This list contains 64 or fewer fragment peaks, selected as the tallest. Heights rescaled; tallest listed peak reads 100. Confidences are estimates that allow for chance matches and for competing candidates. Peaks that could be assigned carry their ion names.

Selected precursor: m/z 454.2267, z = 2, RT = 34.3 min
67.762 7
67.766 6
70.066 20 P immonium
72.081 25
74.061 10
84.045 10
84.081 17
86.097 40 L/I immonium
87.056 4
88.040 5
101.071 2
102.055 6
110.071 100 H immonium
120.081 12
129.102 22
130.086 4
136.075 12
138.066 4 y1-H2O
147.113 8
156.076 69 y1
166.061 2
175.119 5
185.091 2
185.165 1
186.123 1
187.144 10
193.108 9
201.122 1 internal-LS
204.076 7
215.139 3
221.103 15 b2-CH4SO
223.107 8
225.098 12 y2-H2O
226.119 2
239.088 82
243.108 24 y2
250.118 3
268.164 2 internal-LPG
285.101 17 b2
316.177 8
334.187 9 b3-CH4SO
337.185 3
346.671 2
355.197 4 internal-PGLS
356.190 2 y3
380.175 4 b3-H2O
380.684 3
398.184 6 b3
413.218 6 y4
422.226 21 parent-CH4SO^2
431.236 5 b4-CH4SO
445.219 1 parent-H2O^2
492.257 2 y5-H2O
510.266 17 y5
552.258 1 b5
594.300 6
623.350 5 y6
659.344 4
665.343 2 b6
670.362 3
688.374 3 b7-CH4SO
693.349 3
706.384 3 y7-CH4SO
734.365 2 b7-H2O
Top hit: HM[+15.9949]LPGLSH
Confidence: 95%
Modifications: oxidation on M2; Calculated monoisotopic mass: 906.4382 Da; Precursor mass error: +0.7 ppm; Explained intensity: 56%; Measured neutral mass: 906.439 Da; Cleavage: one end was not made by the enzyme; Residues the ladder does not order: H1-M2

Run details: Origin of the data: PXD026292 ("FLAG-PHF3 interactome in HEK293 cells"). The sample material stems from Homo sapiens. Recorded for this sample: strain: HEK293T; material: cells (anti-FLAG immunoprecipitate); time: 48 h after transfection. Proteolytic enzyme: trypsin. The measurements used Q Exactive as the mass spectrometer and HCD for fragmentation.